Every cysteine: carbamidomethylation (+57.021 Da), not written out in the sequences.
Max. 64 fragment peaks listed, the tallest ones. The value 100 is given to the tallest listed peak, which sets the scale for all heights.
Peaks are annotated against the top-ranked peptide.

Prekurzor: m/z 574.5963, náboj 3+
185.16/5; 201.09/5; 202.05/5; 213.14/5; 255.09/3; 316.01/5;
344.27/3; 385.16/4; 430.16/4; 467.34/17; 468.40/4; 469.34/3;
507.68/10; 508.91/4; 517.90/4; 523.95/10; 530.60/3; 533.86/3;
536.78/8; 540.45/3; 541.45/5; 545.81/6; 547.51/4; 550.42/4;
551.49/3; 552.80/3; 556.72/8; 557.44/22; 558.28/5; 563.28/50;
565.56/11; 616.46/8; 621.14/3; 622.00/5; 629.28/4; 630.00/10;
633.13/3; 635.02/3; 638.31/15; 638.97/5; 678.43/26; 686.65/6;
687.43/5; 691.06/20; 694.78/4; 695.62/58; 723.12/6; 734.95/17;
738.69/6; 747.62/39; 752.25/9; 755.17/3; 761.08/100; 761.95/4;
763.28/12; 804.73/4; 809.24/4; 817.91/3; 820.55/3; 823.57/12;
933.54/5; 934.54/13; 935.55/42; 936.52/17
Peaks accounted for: 185.16 -> y1 +R(+10), 616.46 -> y4 +FHF, 933.54 -> y7 +MDA, 467.34 -> y7²⁺, 523.95 -> y8²⁺ +I, 638.31 -> y10²⁺ +QT, 695.62 -> y11²⁺ +N, 761.08 -> y12²⁺ +M, 507.68 -> y12³⁺, 817.91 -> y13²⁺ +N, 202.05 -> b2 +SN, 565.56 -> y9-H2O²⁺, 430.16 -> b4-NH3
Call: SNMNQTIMDAFHFR(+10), confident
Matched intensity: 36%; Bonds covered: 8 of 13; Source protein: Putative NAD(P)H nitroreductase SAV2523 (SAV2523, Q99RB2); Residues the ladder does not order: Q5-T6, M8-A10, F11-F13

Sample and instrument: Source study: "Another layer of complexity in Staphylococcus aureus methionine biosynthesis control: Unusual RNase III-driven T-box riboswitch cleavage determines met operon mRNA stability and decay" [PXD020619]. Sample source (organism): Staphylococcus aureus subsp. aureus str. Newman. Digestion was done with trypsin. The data were collected using CID fragmentation. Low-resolution MS/MS; allow 0.5 m/z on fragment masses.